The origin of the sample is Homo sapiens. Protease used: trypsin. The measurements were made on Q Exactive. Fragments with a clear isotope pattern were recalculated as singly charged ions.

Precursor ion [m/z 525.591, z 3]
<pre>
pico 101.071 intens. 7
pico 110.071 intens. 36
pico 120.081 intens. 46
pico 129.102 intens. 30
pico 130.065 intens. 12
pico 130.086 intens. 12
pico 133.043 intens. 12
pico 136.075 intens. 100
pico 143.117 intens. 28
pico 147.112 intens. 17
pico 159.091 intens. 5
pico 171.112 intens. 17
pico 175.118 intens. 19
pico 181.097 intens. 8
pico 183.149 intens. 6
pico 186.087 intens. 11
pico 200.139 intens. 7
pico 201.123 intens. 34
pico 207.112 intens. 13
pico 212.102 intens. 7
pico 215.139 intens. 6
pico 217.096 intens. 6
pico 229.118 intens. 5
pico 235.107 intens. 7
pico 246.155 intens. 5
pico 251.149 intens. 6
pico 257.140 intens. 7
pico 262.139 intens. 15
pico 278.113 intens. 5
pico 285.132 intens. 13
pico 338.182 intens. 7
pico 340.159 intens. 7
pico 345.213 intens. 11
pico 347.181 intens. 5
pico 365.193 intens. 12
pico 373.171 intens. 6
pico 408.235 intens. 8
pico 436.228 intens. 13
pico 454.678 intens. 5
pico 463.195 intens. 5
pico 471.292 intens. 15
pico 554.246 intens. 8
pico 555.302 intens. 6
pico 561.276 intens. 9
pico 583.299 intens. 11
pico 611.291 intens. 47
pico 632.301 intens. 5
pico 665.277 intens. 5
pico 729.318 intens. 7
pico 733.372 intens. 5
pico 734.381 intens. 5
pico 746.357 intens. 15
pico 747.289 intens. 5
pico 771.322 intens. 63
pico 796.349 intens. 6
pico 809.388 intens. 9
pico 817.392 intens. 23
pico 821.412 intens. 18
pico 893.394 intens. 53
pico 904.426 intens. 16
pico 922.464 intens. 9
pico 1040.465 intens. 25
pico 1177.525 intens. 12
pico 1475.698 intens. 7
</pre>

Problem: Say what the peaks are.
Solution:
- 101.071: Imm-Q
- 110.071: Imm-H
- 120.081: Imm-F
- 129.102: y1-H2O
- 130.086: y1-NH3
- 136.075: Imm-Y
- 143.117: a2
- 147.112: y1
- 171.112: b2
- 186.087: internal-AN
- 212.102: internal-PN
- 251.149: internal-LH
- 257.140: internal-HF-CO
- 262.139: y2
- 285.132: internal-HF
- 340.159: internal-PNQ
- 365.193: internal-NLH
- 373.171: y3-H2O
- 436.228: internal-ANLH
- 554.246: y4
- 665.277: y5-NH3
- 747.289: internal-PNQYED
- 796.349: y6
- 893.394: y7
- 1040.465: y8
- 1177.525: y9
- 1475.698: y12

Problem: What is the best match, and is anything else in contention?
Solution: VANLHFPNQYEDK
Estimated probability: 0.99
Other contenders: n/a

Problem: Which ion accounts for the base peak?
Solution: The ion at m/z 136.075 is Imm-Y, corresponding to the immonium ion of tyrosine.

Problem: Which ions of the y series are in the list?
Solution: y1, y2, y4, y6, y7, y8, y9 and y12.

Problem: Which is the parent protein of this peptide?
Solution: Sterile alpha motif domain-containing protein 9-like (SAMD9L, Q8IVG5), residues 464 to 476.

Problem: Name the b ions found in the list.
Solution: b2.